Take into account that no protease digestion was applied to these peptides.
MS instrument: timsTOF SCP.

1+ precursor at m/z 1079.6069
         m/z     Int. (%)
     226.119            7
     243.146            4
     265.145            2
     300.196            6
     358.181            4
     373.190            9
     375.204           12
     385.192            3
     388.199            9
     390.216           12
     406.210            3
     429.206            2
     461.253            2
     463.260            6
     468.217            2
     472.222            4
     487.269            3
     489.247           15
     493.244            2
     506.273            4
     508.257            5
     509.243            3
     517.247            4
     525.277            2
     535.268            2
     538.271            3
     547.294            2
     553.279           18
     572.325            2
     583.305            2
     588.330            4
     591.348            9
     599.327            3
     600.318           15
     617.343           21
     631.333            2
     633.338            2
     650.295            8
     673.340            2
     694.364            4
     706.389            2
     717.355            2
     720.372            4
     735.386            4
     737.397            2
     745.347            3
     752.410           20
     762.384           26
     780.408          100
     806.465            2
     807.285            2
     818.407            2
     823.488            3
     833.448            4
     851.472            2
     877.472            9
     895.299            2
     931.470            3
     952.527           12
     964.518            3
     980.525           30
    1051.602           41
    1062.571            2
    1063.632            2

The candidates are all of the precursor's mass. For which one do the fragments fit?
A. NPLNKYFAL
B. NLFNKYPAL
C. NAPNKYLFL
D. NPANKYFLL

Best fit: B
b and y ions matched: 1 for A, 8 for B, 1 for C and 1 for D.

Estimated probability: 99%
What each peak is:
780.408: b6
762.384: b6-H2O
617.343: b5
752.410: a6
553.279: internal FNKY
489.247: b4
600.318: b5-NH3
375.204: b3
390.216: internal FNK
591.348: y5
877.472: b7
300.196: y3
463.260: y4
243.146: internal NK
472.222: b4-NH3
931.470: b8-NH3
406.210: internal NKY
599.327: b5-H2O
1062.571: precursor-NH3
461.253: a4